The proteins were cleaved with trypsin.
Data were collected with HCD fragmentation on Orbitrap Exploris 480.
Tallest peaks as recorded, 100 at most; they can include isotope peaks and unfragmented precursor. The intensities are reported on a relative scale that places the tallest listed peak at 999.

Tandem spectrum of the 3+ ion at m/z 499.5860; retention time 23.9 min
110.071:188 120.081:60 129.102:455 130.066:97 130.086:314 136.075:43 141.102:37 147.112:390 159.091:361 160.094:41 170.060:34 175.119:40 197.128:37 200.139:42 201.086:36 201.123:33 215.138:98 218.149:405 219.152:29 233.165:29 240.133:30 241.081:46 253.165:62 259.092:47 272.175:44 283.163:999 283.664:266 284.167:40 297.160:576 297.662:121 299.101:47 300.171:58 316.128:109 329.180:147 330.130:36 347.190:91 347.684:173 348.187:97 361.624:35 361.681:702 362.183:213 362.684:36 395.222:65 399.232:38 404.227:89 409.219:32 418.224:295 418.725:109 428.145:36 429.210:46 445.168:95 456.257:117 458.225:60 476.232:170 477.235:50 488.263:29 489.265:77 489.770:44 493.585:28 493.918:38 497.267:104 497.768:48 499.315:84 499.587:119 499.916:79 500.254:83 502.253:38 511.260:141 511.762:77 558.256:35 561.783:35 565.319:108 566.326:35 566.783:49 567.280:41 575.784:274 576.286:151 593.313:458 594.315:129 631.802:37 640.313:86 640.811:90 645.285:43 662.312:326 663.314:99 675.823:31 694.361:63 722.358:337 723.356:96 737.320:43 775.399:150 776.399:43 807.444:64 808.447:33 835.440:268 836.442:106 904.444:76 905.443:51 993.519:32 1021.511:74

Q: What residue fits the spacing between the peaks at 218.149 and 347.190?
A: Subtraction gives 129.041, which matches the residue mass of glutamate (E) (129.043).

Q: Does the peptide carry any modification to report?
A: No, none.

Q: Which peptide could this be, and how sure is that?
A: IREGHELWEEAK - 99%

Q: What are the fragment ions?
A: y1 = 147.112, y2 = 218.149, y3 = 347.190, y4 = 476.232, y5 = 662.312, y6 = 775.399, y7 = 904.444, b3 = 399.232, b4 = 456.257, b5 = 593.313, b5++ = 297.160, b6 = 722.358, b6++ = 361.681, b7 = 835.440, b7++ = 418.224, b8 = 1021.511, b8++ = 511.260, b9++ = 575.784, b10++ = 640.313, b11++ = 675.823, y1-H2O = 129.102, y1-NH3 = 130.086, y2-H2O = 200.139, y2-NH3 = 201.123, y3-H2O = 329.180, y4-H2O = 458.225, y5-NH3 = 645.285, b2-NH3 = 253.165, b7-H2O++ = 409.219, b8-H2O++ = 502.253, b9-H2O++ = 566.783, b10-NH3++ = 631.802, a5 = 565.319, a6 = 694.361, a7 = 807.444, a8 = 993.519, precursor-H2O+++ = 493.585, precursor-NH3+++ = 493.918, precursor+++ = 499.587, int(EA) = 201.086, int(EE-H2O) = 241.081, int(EE) = 259.092, int(LW-CO) = 272.175, int(LW) = 300.171, int(WE) = 316.128, int(EEA) = 330.130, int(ELW) = 429.210, int(WEE) = 445.168, int(ELWE) = 558.256, Imm-H = 110.071, Imm-W = 159.091, Imm-W iso1 = 160.094, y2 iso1 = 219.152, b5++ iso1 = 297.662, b6++ iso1 = 362.183, b6++ iso2 = 362.684, b7++ iso1 = 418.725, y4 iso1 = 477.235, b8++ iso1 = 511.762, a5 iso1 = 566.326, b9-H2O++ iso1 = 567.280, b9++ iso1 = 576.286, b5 iso1 = 594.315, b10++ iso1 = 640.811, y5 iso1 = 663.314, b6 iso1 = 723.356, y6 iso1 = 776.399, a7 iso1 = 808.447, b7 iso1 = 836.442, y7 iso1 = 905.443

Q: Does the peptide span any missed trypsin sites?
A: 1 in total, after R2.

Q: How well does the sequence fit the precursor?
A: By calculation the m/z is 499.5879, which means an error of -3.9 ppm.

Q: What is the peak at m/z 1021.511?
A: The signal at m/z 1021.511 is annotated b8: the first 8 residues (IREGHELW), charge 1+.